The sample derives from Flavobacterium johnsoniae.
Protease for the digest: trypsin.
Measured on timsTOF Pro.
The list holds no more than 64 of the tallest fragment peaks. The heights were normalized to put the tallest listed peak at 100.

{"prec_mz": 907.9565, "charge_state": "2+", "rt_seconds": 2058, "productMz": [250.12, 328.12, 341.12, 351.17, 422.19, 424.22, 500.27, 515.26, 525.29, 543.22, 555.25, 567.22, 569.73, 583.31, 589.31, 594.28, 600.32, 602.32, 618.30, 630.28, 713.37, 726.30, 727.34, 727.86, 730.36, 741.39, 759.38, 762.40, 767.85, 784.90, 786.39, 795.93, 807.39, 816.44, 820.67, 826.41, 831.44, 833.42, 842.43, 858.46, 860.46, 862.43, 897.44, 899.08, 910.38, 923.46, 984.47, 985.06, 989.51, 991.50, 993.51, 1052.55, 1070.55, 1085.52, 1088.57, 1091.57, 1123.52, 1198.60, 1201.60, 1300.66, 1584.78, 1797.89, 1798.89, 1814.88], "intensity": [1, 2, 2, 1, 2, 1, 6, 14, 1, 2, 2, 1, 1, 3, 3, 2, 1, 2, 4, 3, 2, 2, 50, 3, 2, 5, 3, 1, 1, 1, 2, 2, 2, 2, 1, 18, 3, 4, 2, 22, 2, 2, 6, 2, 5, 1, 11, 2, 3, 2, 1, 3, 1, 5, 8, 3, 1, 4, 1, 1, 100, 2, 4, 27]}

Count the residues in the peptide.
17 residues long.

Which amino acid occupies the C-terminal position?
The residue is arginine (R).

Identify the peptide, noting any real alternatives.
MVPSTTLTSAVPDPQDR
Confidence in the match: almost certain, 99%
Alternative assignments: -

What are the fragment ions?
500.27,internal PSTTL
515.26,y4
630.28,y5
727.34,y6
826.41,y7
831.44,b8
833.42,y16-H2O++
842.43,y16++
897.44,y8
984.47,y9
989.51,b10
1070.55,b11-H2O
1085.52,y10
1088.57,b11
1198.60,y11
1300.66,b13
1584.78,y15
1814.88,precursor